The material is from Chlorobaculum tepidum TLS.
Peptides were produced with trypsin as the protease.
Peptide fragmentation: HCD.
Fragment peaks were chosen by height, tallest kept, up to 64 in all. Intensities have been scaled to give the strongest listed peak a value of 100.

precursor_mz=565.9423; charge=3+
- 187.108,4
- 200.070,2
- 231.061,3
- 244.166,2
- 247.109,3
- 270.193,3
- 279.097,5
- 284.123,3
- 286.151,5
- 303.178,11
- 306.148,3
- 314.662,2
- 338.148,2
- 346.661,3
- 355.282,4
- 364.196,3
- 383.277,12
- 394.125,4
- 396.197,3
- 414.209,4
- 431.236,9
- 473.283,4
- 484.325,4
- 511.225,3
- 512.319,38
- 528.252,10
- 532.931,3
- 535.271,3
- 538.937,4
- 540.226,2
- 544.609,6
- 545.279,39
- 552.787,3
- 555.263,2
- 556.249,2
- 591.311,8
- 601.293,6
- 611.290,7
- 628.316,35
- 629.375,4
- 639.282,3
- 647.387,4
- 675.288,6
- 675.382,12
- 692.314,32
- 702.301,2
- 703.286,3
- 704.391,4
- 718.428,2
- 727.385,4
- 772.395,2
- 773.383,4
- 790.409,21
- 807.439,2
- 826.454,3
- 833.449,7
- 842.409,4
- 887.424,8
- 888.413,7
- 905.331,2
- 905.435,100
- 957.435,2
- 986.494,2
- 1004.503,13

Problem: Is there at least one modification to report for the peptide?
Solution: Yes. Modification list: oxidation on M9.

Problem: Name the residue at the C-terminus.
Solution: That is arginine (R).

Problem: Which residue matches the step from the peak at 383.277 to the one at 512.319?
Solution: Peak-to-peak difference 129.042; matches glutamate (E), residue mass 129.043.

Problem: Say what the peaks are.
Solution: 905.44 (b7), 545.28 (y4), 512.32 (b4), 628.32 (y5-CH4SO), 692.31 (y5), 790.41 (b6), 1004.50 (b8), 383.28 (b3), 675.38 (b5), 303.18 (y2), 528.25 (y4-NH3), 431.24 (y3), 887.42 (b7-H2O), 888.41 (b7-NH3), 675.29 (y5-NH3), 544.61 (precursor-CH4SO+++), 286.15 (y2-NH3), 279.10 (internal YD), 414.21 (y3-NH3), 647.39 (a5), 842.41 (y7-CH4SO), 394.13 (internal YDD), 727.39 (y6-CH4SO), 484.33 (a4), 355.28 (a3), 773.38 (b6-NH3), 396.20 (y6++), 364.20 (y6-CH4SO++), 511.23 (y8++), 231.06 (internal DD), 346.66 (y5++), 270.19 (b2), 247.11 (internal VM[Oxidation]), 338.15 (y5-NH3++), 314.66 (y5-CH4SO++), 957.44 (y8-CH4SO), 986.49 (b8-H2O), 772.40 (b6-H2O)

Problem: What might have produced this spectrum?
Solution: {"RLLEYDDVM[Oxidation]NQQR": "confident, 99%"}

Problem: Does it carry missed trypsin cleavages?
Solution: The missed-cleavage count is 1, with no cut after R1.

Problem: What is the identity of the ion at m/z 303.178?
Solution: Peak m/z 303.178 -> y2: the last 2 residues (QR), charge 1+.